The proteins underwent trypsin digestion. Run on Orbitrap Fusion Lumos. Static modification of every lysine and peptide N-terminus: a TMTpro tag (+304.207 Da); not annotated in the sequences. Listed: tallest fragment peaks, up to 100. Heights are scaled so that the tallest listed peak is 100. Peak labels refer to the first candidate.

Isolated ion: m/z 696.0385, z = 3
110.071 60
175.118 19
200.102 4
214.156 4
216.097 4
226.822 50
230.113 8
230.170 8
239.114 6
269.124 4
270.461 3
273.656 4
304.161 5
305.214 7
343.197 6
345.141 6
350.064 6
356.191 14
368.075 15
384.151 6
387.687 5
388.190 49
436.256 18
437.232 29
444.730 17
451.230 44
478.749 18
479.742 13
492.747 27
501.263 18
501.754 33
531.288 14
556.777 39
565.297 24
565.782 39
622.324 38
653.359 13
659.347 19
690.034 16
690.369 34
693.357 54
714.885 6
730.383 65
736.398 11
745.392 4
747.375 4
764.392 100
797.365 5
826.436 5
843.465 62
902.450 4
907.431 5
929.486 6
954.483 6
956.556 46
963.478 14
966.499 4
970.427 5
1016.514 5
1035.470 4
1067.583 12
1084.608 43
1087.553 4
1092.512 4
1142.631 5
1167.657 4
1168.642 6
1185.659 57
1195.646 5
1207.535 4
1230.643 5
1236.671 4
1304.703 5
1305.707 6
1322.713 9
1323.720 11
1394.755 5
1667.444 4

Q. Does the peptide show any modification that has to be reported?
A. No, there is none to report.

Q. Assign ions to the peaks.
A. imm. H = 110.071; y_1 = 175.118; internal QA = 200.102; internal TQ = 230.113; internal HT = 239.114; y_2 = 304.161; intact tag = 305.214; internal TQL = 343.197; internal QLN = 356.191; b_1 = 436.256; b_5²⁺ = 451.230; b_6-H2O²⁺ = 492.747; b_6²⁺ = 501.754; y_4 = 531.288; b_7-H2O²⁺ = 556.777; b_2 = 565.297; b_7²⁺ = 565.782; b_8²⁺ = 622.324; y_5 = 659.347; precursor-H2O³⁺ = 690.034; precursor-NH3³⁺ = 690.369; b_3 = 693.357; y_6 = 730.383; a_4 = 736.398; b_4 = 764.392; y_7-NH3 = 826.436; y_7 = 843.465; y_8 = 956.556; y_9-NH3 = 1067.583; y_9 = 1084.608; y_10-H2O = 1167.657; y_10 = 1185.659; y_11-H2O = 1304.703; y_11-H2O+i = 1305.707; y_11 = 1322.713; y_11+i = 1323.720

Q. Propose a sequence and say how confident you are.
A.
1. MEQAHTQLIAQLNER (prob. 99%)

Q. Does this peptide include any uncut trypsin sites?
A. Count: 0.

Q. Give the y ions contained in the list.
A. y1, y2, y4, y5, y6, y7, y8, y9, y10 and y11.

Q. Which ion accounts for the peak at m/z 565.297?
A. The m/z 565.297 peak is b_2, meaning the first 2 residues (ME), charge 1+.

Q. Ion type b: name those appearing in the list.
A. b1, b2, b3, b4, b5, b6, b7 and b8.